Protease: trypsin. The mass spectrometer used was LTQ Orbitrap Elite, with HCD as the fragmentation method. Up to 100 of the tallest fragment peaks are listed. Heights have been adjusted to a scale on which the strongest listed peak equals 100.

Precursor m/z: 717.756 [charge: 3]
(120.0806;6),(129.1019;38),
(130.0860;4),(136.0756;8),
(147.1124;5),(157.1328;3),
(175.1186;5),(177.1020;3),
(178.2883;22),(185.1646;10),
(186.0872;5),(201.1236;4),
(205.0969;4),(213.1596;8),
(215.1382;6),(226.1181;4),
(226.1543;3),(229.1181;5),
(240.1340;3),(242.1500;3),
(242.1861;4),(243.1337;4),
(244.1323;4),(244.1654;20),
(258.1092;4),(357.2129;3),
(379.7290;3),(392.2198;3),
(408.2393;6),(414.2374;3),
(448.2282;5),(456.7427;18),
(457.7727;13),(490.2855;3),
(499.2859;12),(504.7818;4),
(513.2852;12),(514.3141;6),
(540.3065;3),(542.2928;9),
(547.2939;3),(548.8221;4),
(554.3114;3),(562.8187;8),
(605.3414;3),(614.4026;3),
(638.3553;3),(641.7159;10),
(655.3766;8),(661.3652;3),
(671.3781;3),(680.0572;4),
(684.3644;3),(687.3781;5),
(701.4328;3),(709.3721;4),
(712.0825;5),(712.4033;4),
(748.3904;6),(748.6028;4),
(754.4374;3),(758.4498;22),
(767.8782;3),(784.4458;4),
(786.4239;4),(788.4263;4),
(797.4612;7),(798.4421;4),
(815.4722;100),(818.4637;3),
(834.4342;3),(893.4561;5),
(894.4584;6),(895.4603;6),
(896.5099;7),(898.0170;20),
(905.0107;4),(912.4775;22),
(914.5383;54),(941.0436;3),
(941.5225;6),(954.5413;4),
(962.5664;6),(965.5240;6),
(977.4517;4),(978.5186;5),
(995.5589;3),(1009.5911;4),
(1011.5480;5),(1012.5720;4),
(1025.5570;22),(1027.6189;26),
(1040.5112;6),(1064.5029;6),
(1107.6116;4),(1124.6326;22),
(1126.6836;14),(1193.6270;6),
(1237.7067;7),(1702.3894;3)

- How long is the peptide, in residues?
  The peptide is 20 residues long.

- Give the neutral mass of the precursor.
  A neutral mass of 2150.246 Da follows from (m/z − 1.00728) × 3.

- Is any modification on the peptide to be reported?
  No modifications to list.

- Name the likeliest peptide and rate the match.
  LDKGQIQEIVLVGGSTRIPK [firm, 99%]

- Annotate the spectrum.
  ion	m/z
y1 +K	147.1124
y2 +P	244.1654
y5 +TRI	614.4026
y6 +S	701.4328
y7 +G	758.4498
y7++	379.7290
y8 +G	815.4722
y8++	408.2393
y9 +V	914.5383
y9++	457.7727
y10 +L	1027.6189
y10++	514.3141
y11 +V	1126.6836
y18+++	641.7159
y19+++ +D	680.0572
b2 +LD	229.1181
b3 +K	357.2129
b4 +G	414.2374
b5 +Q	542.2928
b6 +I	655.3766
b7++ +Q	392.2198
b8 +E	912.4775
b8++	456.7427
b9 +I	1025.5570
b9++	513.2852
b10 +V	1124.6326
b10++	562.8187
b11 +L	1237.7067
b17++	898.0170
b18++ +I	954.5413
y1-H2O	129.1019
y1-NH3	130.0860
y2-H2O	226.1543
y8-H2O	797.4612
y8-NH3	798.4421
b6-NH3	638.3553
b8-H2O	894.4584
b8-NH3	895.4603
b8-NH3++	448.2282
b10-NH3	1107.6116
b10-NH3++	554.3114
a2	201.1236
precursor-NH3+++	712.0825
int IV-CO	185.1646
int GQ	186.0872
int IV	213.1596
int EI-CO	215.1382
int QI	242.1500
int EI	243.1337
int QE	258.1092